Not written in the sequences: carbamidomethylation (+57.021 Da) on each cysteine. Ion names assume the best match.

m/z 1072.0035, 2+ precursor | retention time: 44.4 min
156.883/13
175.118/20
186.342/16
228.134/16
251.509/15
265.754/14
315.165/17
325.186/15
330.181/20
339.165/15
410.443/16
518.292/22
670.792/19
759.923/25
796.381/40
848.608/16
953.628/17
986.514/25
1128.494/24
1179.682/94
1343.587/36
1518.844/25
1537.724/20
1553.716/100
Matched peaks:
m/z 1553.716: y12
m/z 796.381: y6
m/z 1343.587: y10
m/z 1128.494: y8
m/z 518.292: y4
m/z 175.118: y1
m/z 330.181: b3-H2O
m/z 315.165: SLN internal
m/z 228.134: LN internal
m/z 325.186: PIN internal
Call: FSLNQPINTNW(diox)YDEITR
P(correct): 40%

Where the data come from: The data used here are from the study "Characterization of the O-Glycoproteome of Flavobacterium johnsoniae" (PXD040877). This one is from Flavobacterium johnsoniae UW101. Peptides were generated by digestion with trypsin. Acquisition instrument: Orbitrap Fusion Lumos.